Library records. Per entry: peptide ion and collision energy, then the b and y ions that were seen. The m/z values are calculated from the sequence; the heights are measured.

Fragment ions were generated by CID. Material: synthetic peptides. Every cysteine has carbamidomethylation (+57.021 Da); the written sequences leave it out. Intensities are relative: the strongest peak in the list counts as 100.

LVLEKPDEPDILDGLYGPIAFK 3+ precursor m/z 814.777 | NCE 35
294.181   4 [y2]
326.244   2 [b3]
365.218   5 [y3]
455.286   3 [b4]
568.795   3 [b10²⁺]
575.355   22 [y5]
583.381   6 [b5]
597.332   3 [y11²⁺]
625.337   13 [b11²⁺]
632.377   100 [y6]
653.874   2 [y12²⁺]
681.879   6 [b12²⁺]
711.387   2 [y13²⁺]
739.393   25 [b13²⁺]
759.914   4 [y14²⁺]
767.904   19 [b14²⁺]
795.461   71 [b7]
824.446   11 [b15²⁺]
905.977   90 [b16²⁺]
908.524   10 [y8]
924.504   9 [b8]
930.475   3 [y17²⁺]
934.488   24 [b17²⁺]
965.545   19 [y9]
994.522   2 [y18²⁺]
1039.556   20 [b19²⁺]
1059.044   2 [y19²⁺]
1075.075   26 [b20²⁺]
1080.572   19 [y10]
1115.586   14 [y20²⁺]
1136.583   4 [b10]
1148.609   23 [b21²⁺]
1193.656   6 [y11]
1249.667   5 [b11]
1306.741   1 [y12]
1362.751   1 [b12]

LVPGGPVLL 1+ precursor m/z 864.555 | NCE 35
441.307   1 [y4]
521.308   11 [b6]
620.377   2 [b7]
652.403   100 [y7]
733.461   13 [b8]

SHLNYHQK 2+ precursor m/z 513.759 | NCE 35
225.098   60 [b2]
275.171   9 [y2]
338.182   30 [b3]
376.677   2 [b6²⁺]
412.230   10 [y3]
440.707   24 [b7²⁺]
452.225   8 [b4]
470.243   24 [y7²⁺]
575.294   11 [y4]
615.289   8 [b5]
689.337   50 [y5]
752.347   29 [b6]
802.421   100 [y6]
880.406   17 [b7]

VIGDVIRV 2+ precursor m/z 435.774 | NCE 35
213.160   29 [b2]
270.181   2 [b3]
274.187   4 [y2]
377.235   9 [b7²⁺]
385.208   4 [b4]
386.240   3 [y7²⁺]
387.271   10 [y3]
484.277   5 [b5]
486.340   5 [y4]
597.361   3 [b6]
601.367   3 [y5]
658.388   100 [y6]
753.462   1 [b7]
771.472   3 [y7]

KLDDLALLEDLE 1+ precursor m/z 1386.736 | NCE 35
472.240   3 [b4]
585.324   5 [b5]
656.361   12 [b6]
731.382   1 [y6]
769.445   29 [b7]
882.529   44 [b8]
915.503   6 [y8]
1011.572   42 [b9]
1030.530   1 [y9]
1126.599   79 [b10]
1239.683   100 [b11]

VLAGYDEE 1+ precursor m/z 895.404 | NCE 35
277.103   2 [y2]
284.197   1 [b3]
341.218   2 [b4]
392.130   6 [y3]
504.282   22 [b5]
555.193   11 [y4]
612.215   22 [y5]
619.309   40 [b6]
683.252   100 [y6]
748.351   75 [b7]
796.336   7 [y7]

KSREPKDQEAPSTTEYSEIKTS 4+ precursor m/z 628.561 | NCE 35
207.098   3 [y2]
335.193   4 [y3]
414.211   4 [y7²⁺]
448.277   5 [y4]
485.259   1 [b8²⁺]
501.278   1 [b4]
519.262   3 [b14³⁺]
549.781   3 [b9²⁺]
562.276   21 [b15³⁺]
577.319   8 [y5]
585.299   3 [b10²⁺]
598.331   3 [b5]
616.630   20 [b16³⁺]
645.641   15 [b17³⁺]
664.351   8 [y6]
671.822   1 [y12²⁺]
677.341   1 [b12²⁺]
688.655   20 [b18³⁺]
726.426   23 [b6]
727.865   4 [b13²⁺]
766.036   1 [y20³⁺]
769.048   100 [b20³⁺]
778.389   4 [b14²⁺]
795.047   2 [y21³⁺]
802.731   32 [b21³⁺]
827.415   6 [y7]
842.910   19 [b15²⁺]
924.442   4 [b16²⁺]
1032.479   2 [b18²⁺]
1089.021   5 [b19²⁺]